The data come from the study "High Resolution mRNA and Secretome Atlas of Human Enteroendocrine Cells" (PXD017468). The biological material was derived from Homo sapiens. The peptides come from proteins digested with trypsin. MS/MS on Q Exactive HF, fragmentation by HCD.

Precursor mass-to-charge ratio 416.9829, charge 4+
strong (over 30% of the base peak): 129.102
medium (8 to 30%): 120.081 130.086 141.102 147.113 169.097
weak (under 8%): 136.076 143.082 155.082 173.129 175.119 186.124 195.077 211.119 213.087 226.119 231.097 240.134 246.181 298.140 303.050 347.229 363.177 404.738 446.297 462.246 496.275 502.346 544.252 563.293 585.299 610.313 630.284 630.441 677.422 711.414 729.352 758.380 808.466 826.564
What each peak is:
y1-H2O: 129.102
y1-NH3: 130.086
y1: 147.113
int PGA: 226.119
y2: 246.181
y3: 347.229
int PGAH: 363.177
y8^2: 404.738
y4: 446.297
int PGAHV: 462.246
int PGAHVT: 563.293
b5: 585.299
b12^2: 610.313
y7: 711.414
b7: 729.352
y8: 808.466
Top candidate: VAREESGKPGAHVTVK
Match probability: 99%
Formula: C71H121N23O23; Matched intensity: 58%; Cleavages seen: 8 of 15; From protein: Heterogeneous nuclear ribonucleoproteins A2/B1 (HNRNPA2B1, P22626); Location: 97-112; Observed mass: 1663.902 Da; Cleavage: one end was not made by the enzyme; Order not shown by the fragments: V1-E5, S6-G7, G10-H12